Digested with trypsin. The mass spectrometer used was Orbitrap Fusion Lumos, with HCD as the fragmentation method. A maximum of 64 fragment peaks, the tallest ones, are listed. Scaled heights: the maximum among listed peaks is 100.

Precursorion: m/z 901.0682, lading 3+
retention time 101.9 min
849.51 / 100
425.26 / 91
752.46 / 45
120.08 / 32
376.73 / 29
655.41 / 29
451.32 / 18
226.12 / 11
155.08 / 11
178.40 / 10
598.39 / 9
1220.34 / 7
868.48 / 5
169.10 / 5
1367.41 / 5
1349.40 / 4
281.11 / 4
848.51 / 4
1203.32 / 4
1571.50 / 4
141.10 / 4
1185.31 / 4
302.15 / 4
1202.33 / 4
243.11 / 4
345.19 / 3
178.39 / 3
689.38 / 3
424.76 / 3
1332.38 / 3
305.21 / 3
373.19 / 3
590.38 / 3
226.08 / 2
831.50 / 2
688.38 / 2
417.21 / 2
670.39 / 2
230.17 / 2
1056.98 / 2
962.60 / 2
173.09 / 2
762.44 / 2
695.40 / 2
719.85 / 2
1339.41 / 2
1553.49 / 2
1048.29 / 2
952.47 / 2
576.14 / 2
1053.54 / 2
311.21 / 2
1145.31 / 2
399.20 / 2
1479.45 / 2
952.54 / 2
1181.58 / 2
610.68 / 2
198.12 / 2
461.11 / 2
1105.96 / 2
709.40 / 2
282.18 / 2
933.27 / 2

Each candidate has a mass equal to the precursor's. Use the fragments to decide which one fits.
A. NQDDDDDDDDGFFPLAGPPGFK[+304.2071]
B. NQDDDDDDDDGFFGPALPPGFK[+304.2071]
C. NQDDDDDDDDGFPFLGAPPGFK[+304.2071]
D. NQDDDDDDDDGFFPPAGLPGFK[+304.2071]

Which one? B, NQDDDDDDDDGFFGPALPPGFK[+304.2071].

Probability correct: 99%
Peak identities: y5 849.51 | y5(2+) 425.26 | y4 752.46 | imm. F 120.08 | y4(2+) 376.73 | y3 655.41 | y1 451.32 | int(GPA) 226.12 | int(GP) 155.08 | y2 598.39 | b11 1220.34 | int(PA) 169.10 | b12 1367.41 | b12-H2O 1349.40 | b11-NH3 1203.32 | b14 1571.50 | int(PA-CO) 141.10 | int(FGP) 302.15 | b11-H2O 1202.33 | b2 243.11 | tag ion 305.21 | int(FGPA) 373.19 | b2-NH3 226.08 | y6 962.60 | a12 1339.41 | b14-H2O 1553.49 | b9 1048.29 | b10-H2O 1145.31 | int(PPGF) 399.20 | int(DDDD) 461.11 | int(PAL) 282.18 | b8 933.27